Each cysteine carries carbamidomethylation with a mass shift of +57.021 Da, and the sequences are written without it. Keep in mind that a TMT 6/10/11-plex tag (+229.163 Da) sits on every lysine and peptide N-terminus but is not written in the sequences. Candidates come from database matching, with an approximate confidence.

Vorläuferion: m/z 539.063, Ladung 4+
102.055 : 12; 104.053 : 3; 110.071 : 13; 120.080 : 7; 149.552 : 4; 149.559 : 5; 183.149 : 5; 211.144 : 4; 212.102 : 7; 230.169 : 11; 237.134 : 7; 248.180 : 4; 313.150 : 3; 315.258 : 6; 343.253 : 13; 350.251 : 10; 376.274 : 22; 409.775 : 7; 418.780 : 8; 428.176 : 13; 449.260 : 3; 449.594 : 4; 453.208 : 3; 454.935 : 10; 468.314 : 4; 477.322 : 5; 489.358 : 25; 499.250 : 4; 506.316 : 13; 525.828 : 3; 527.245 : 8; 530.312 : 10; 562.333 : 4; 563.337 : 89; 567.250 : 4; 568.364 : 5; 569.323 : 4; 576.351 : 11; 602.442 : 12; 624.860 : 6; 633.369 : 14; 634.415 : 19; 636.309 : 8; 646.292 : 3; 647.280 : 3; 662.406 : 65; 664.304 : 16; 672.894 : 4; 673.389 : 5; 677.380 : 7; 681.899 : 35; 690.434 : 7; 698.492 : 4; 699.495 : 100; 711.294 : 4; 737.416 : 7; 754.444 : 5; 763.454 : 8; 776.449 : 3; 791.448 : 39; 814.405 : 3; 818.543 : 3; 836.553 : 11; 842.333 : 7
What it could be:
* IYGVEPNTDVHPLLK, probability 0.99
PTMs: only the fixed ones | Molecular formula: C94[13C]8H163N21[15N]2O27 | Share of listed intensity explained: 81% | Backbone bonds with an ion: 14 of 14 | Protein match: Uncharacterized protein (CTHT_0063740, G0SEH2) | Neutral mass: 2152.223 Da | Order not shown by the fragments: none
What each peak is:
y1	376.27
y2	489.36
y3	602.44
y4	699.50
y4 2+	350.25
y5	836.55
y5 2+	418.78
y6 2+	468.31
y7 2+	525.83
y8 2+	576.35
y9 2+	633.37
y10 2+	681.90
y10 3+	454.94
b1	343.25
b2	506.32
b3	563.34
b4	662.41
b5	791.45
y9-NH3 2+	624.86
y10-H2O 2+	672.89
y10-NH3 2+	673.39
y11-H2O 2+	737.42
a1	315.26
a5	763.45
internal PL-CO	183.15
internal PL	211.14
internal PN	212.10
internal VH	237.13
internal PNT	313.15
internal PNTD	428.18
internal TDVH	453.21
internal PNTDV	527.25
internal PNTDVH	664.30
E immonium	102.06
H immonium	110.07
whole tag	230.17

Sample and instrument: Taxon: Thermochaetoides thermophila. Sample details: strain: CGMCC 3.17990; material: mycelium; medium: CCM medium; time: 3 days growth; temperature: 30, 50 and 55 °C mixed in one TMT set; fraction: 7. Enzymatic digestion was performed using trypsin. Instrument: Q Exactive Plus (fragmentation by HCD).